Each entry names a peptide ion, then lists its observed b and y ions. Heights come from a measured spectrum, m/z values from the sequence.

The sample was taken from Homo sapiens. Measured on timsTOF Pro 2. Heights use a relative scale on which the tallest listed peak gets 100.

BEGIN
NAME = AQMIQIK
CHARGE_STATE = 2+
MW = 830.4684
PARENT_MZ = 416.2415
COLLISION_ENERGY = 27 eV
[260.197, 48] y2
[331.143, 100] b3
[388.255, 33] y3
[501.340, 84] y4
[632.380, 88] y5
[760.439, 27] y6
END

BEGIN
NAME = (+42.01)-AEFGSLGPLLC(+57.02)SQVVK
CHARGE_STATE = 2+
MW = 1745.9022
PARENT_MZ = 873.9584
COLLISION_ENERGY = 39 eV
[246.181, 98] y2
[345.250, 74] y3
[534.219, 74] b5
[647.304, 83] b6
[704.325, 100] b7
[720.371, 83] y6
[1187.577, 20] b11
END

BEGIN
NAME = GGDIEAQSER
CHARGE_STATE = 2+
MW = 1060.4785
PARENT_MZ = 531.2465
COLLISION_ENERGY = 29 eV
[230.077, 14] b3
[304.162, 12] y2
[343.161, 13] b4
[391.194, 28] y3
[472.204, 19] b5
[519.252, 41] y4
[543.241, 21] b6
[590.289, 86] y5
[719.332, 100] y6
[832.416, 16] y7
[947.443, 4] y8
END

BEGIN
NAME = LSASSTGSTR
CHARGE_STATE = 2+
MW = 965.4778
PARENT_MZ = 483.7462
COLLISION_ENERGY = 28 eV
[272.160, 30] b3
[359.193, 24] b4
[363.199, 15] y3
[420.220, 7] y4
[521.268, 84] y5
[604.294, 12] b7
[608.300, 63] y6
[695.332, 86] y7
[766.369, 80] y8
[792.373, 22] b9
[853.401, 100] y9
END

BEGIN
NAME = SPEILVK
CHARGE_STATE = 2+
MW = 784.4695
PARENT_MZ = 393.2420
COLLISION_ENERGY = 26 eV
[246.181, 39] y2
[314.135, 19] b3
[359.265, 59] y3
[427.219, 41] b4
[472.349, 24] y4
[540.303, 56] b5
[601.392, 100] y5
[698.445, 30] y6
END

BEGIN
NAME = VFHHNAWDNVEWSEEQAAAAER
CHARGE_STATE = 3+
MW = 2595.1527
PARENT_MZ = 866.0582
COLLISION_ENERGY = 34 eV
[375.199, 18] y3
[423.209, 46] y8^2
[446.236, 29] y4
[504.228, 35] b8^2
[517.273, 60] y5
[521.262, 18] b4
[531.247, 27] y10^2
[561.249, 40] b9^2
[588.310, 44] y6
[610.783, 46] b10^2
[624.286, 78] y11^2
[635.305, 42] b5
[675.305, 100] b11^2
[688.807, 52] y12^2
[706.342, 34] b6
[716.369, 19] y7
[738.342, 30] y13^2
[768.344, 38] b12^2
[795.363, 40] y14^2
[811.860, 45] b13^2
[845.411, 78] y8
[876.382, 25] b14^2
[940.903, 40] b15^2
[974.454, 25] y9
[1004.932, 26] b16^2
[1007.448, 8] b8
[1038.456, 29] y18^2
[1040.451, 38] b17^2
[1061.486, 46] y10
[1075.969, 8] b18^2
[1111.488, 45] b19^2
[1121.491, 46] b9
[1220.560, 7] b10
[1247.565, 26] y11
[1376.608, 7] y12
END

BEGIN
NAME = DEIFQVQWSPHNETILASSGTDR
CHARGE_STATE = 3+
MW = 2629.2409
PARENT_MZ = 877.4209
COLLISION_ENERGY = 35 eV
[245.077, 48] b2
[290.146, 3] y2
[347.162, 6] y7^2
[358.161, 69] b3
[391.194, 6] y3
[403.704, 8] y8^2
[448.215, 17] y4
[460.246, 6] y9^2
[505.229, 32] b4
[510.770, 5] y10^2
[535.247, 14] y5
[622.279, 29] y6
[632.312, 4] y12^2
[633.288, 26] b5
[684.323, 4] b11^2
[693.316, 31] y7
[700.842, 16] y13^2
[732.356, 40] b6
[741.344, 2] b12^2
[749.368, 78] y14^2
[792.884, 100] y15^2
[805.865, 4] b13^2
[806.400, 22] y8
[856.389, 5] b14^2
[860.415, 26] b7
[885.924, 49] y16^2
[912.931, 11] b15^2
[919.484, 7] y9
[949.953, 41] y17^2
[969.473, 5] b16^2
[999.487, 42] y18^2
[1004.992, 9] b17^2
[1020.532, 6] y10
[1046.494, 25] b8
[1048.508, 1] b18^2
[1063.517, 29] y19^2
[1092.024, 4] b19^2
[1120.535, 5] b20^2
[1133.526, 11] b9
[1137.051, 21] y20^2
[1149.575, 2] y11
[1193.593, 4] y21^2
[1230.579, 2] b10
[1263.618, 1] y12
[1367.638, 1] b11
[1400.676, 2] y13
[1497.729, 2] y14
END

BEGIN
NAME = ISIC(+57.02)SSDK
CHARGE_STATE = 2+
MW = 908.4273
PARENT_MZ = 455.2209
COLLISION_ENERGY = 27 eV
[262.140, 28] y2
[349.172, 24] y3
[436.204, 31] y4
[561.270, 10] b5
[596.234, 68] y5
[648.302, 5] b6
[709.319, 72] y6
[763.329, 21] b7
[796.351, 100] y7
END

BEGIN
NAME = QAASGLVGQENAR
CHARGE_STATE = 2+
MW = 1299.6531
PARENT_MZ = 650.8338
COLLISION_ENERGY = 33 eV
[271.140, 33] b3
[358.172, 78] b4
[360.199, 58] y3
[415.194, 34] b5
[489.242, 13] y4
[528.278, 29] b6
[617.300, 14] y5
[627.346, 42] b7
[674.322, 100] y6
[773.390, 78] y7
[886.474, 13] y8
[943.496, 25] y9
[1030.528, 33] y10
[1101.565, 46] y11
END

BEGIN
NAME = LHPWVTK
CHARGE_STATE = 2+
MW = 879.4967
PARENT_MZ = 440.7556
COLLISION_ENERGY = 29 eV
[248.160, 34] y2
[251.150, 94] b2
[347.229, 55] y3
[348.203, 42] b3
[533.308, 33] y4
[534.282, 6] b4
[630.361, 100] y5
[633.351, 15] b5
[767.420, 15] y6
END

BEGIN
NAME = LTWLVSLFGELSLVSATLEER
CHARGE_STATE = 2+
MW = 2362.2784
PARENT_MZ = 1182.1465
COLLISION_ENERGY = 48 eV
[304.162, 37] y2
[401.218, 73] b3
[433.204, 68] y3
[514.302, 37] b4
[546.288, 73] y4
[613.371, 40] b5
[647.336, 100] y5
[700.403, 16] b6
[718.373, 90] y6
[805.405, 18] y7
[813.487, 42] b7
[904.473, 37] y8
[1017.557, 61] y9
[1017.577, 69] b9
[1104.589, 58] y10
[1146.619, 21] b10
END

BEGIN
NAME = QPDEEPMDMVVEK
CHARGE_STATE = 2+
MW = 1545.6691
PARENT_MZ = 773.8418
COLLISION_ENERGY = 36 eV
[276.155, 79] y2
[341.146, 32] b3
[375.224, 86] y3
[470.188, 46] b4
[474.292, 43] y4
[599.231, 71] b5
[605.333, 100] y5
[720.360, 16] y6
[851.400, 33] y7
[942.351, 78] b8
[948.453, 54] y8
[1077.495, 38] y9
END

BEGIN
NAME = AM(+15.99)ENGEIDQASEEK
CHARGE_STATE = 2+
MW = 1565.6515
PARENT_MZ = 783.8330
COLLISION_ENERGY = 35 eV
[276.155, 100] y2
[348.122, 16] b3
[405.198, 61] y3
[462.165, 23] b4
[492.230, 72] y4
[563.267, 38] y5
[648.229, 16] b6
[761.313, 39] b7
[806.353, 66] y7
[919.437, 43] y8
[1004.399, 82] b9
[1105.501, 67] y10
[1219.544, 34] y11
[1348.586, 20] y12
END